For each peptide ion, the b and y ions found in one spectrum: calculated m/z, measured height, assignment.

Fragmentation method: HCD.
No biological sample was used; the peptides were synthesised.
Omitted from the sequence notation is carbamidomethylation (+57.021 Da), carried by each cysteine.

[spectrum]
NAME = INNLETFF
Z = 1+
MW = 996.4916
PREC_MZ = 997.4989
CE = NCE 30
Ion m/z	INTENSITY [%]	Ion
228.134	61	b2
313.155	11	y2
342.177	100	b3
455.261	21	b4
584.304	6	b5
685.352	5	b6

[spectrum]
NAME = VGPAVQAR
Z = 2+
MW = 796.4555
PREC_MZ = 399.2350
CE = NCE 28
Ion m/z	INTENSITY [%]	Ion
157.097	5	b2
175.119	12	y1
246.156	3	y2
254.150	2	b3
321.190	100	y6²⁺
325.187	4	b4
349.701	22	y7²⁺
374.215	19	y3
473.283	36	y4
544.320	40	y5
641.373	21	y6
698.394	31	y7

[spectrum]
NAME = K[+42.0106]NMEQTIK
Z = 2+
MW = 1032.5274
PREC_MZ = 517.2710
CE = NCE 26
Ion m/z	INTENSITY [%]	Ion
147.113	44	y1
260.197	16	y2
285.156	62	b2
361.245	21	y3
416.196	19	b3
489.303	19	y4
545.239	10	b4
618.346	37	y5
673.297	7	b5
749.386	100	y6
774.345	4	b6
863.429	75	y7
887.429	9	b7

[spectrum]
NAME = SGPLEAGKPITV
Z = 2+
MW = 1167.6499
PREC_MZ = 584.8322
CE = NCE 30
Ion m/z	INTENSITY [%]	Ion
145.061	3	b2
242.114	43	b3
355.198	13	b4
484.240	15	b5
512.805	100	y10²⁺
541.316	7	y11²⁺
555.277	6	b6
557.366	11	y5
612.299	3	b7
614.387	51	y6
685.424	91	y7
814.467	85	y8
927.551	23	y9
1024.604	4	y10

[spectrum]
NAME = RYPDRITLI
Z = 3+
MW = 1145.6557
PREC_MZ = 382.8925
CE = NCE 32
Ion m/z	INTENSITY [%]	Ion
132.102	90	y1
245.186	7	y2
320.172	21	b2
344.680	92	b5²⁺
401.222	21	b6²⁺
451.746	100	b7²⁺
508.288	20	b8²⁺
532.251	33	b4
902.484	9	b7